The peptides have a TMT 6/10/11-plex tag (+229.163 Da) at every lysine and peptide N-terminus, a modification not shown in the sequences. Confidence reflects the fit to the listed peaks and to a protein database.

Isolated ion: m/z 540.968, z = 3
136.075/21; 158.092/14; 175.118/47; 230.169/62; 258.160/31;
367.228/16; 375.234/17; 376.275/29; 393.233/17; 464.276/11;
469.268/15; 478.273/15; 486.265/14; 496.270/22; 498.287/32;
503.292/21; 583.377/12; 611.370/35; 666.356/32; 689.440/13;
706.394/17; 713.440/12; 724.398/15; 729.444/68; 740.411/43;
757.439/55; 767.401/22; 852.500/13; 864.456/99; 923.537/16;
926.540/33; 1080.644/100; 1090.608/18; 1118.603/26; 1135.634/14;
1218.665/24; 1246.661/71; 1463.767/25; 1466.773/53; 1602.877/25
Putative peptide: ERLEPTYQLSR
Conf.: 99%
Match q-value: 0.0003
Protein match: Syntaxin-binding protein 2 (STXBP2, Q28288)
Precursor neutral mass: 1619.882 Da
Peak identities: {"Y immonium": 136.075, "y1-NH3": 158.092, "y1": 175.118, "whole tag": 230.169, "b2++": 258.160, "y3": 375.234, "b6-H2O++": 469.268, "b6++": 478.273, "y4-NH3": 486.265, "b2-NH3": 498.287, "y4": 503.292, "b3-NH3": 611.370, "y5": 666.356, "a4": 729.444, "b4-NH3": 740.411, "b4": 757.439, "y6": 767.401, "y7": 864.456, "a7": 1090.608, "b7": 1118.603, "a8": 1218.665, "b8": 1246.661}

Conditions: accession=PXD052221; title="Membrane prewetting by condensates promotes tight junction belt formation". Source organism: Canis lupus familiaris. Sample details: strain: MDCK-II. The proteins were cleaved with trypsin. The experiment used Orbitrap Fusion Lumos as its mass spectrometer.